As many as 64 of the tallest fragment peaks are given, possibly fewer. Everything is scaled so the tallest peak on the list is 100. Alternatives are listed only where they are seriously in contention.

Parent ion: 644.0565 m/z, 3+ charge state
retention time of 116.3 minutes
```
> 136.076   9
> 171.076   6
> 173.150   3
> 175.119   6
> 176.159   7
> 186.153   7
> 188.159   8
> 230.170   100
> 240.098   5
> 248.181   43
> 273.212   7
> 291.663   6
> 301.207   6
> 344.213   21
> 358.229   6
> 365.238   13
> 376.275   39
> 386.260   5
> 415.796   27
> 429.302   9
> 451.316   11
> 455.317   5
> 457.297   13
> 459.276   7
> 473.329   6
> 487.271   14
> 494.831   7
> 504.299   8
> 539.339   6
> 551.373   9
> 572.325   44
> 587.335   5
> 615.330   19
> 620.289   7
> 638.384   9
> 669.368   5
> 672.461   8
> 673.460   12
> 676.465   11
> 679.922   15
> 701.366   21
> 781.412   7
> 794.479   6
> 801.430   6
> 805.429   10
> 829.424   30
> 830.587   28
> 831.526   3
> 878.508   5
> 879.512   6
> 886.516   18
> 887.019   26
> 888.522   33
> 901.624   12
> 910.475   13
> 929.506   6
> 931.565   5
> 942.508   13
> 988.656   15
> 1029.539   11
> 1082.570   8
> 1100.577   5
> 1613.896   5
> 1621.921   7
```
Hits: {"(tmt)-NLDEQLSAPK(tmt)K(tmt)": "confident, 99%"}
Cleavages seen: 9 of 10
Protein match: CCR4-NOT transcription complex subunit 1 (CNOT1, A5YKK6)
Protein positions: 1311-1321
Precursor neutral mass: 1929.148 Da
Labelled peaks: whole tag at 230.170; b1 at 344.213; y1 at 376.275; y3(2+) at 415.796; a2 at 429.302; y4(2+) at 451.316; int. PK(tmt) at 455.317; b2 at 457.297; y5(2+) at 494.831; y6(2+) at 551.373; b3 at 572.325; parent-NH3(3+) at 638.384; y8(2+) at 679.922; b4 at 701.366; a5 at 801.430; b5 at 829.424; y3 at 830.587; y4 at 901.624; b6 at 942.508; y5 at 988.656; b7 at 1029.539; b8-H2O at 1082.570; b8 at 1100.577

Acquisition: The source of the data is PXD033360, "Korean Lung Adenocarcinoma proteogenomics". The sample analysed here came from Homo sapiens. Experimental condition: material: lung tissue; clinical group: never-smoker lung adenocarcinoma without EGFR or ALK alteration; extract: tryptic peptides, high-pH reversed-phase fraction, global proteome; fraction: 1. Peptides were generated by digestion with trypsin. For these measurements the instrument was Q Exactive and fragmentation was done by HCD.